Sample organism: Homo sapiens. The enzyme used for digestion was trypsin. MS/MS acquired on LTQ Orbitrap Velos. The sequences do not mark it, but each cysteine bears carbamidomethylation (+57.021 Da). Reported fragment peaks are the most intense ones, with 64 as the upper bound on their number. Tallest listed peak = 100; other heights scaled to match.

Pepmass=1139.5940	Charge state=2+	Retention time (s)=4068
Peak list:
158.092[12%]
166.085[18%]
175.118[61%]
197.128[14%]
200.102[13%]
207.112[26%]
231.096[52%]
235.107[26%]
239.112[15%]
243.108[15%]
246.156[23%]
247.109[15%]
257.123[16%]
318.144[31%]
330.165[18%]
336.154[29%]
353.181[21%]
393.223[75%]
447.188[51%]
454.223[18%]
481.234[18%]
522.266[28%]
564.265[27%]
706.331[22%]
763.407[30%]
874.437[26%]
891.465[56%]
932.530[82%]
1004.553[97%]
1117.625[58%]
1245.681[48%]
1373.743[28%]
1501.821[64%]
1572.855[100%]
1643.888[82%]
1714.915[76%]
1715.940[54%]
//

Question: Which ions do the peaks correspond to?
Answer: 158.09 -> y1-NH3, 175.12 -> y1, 200.10 -> internal AQ, 207.11 -> a2, 231.10 -> internal TE, 235.11 -> b2, 246.16 -> y2, 257.12 -> internal QQ, 318.14 -> b3-H2O, 330.17 -> internal TEV, 336.15 -> b3, 393.22 -> y3, 447.19 -> b4-H2O, 522.27 -> y4, 564.27 -> b5, 706.33 -> b7, 763.41 -> y6, 874.44 -> y7-NH3, 891.47 -> y7, 1004.55 -> y8, 1117.63 -> y9, 1245.68 -> y10, 1373.74 -> y11, 1501.82 -> y12, 1572.86 -> y13, 1643.89 -> y14, 1714.92 -> y15

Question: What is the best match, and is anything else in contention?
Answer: AYTEVAAAQQQLLQQLEFAR - 99%

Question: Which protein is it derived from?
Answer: Envoplakin (EVPL, Q92817), residues 863 to 882.

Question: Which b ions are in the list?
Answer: b2, b3, b5 and b7.

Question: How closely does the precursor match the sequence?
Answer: The calculated m/z equals 1139.5949; accordingly, the error equals -0.8 ppm.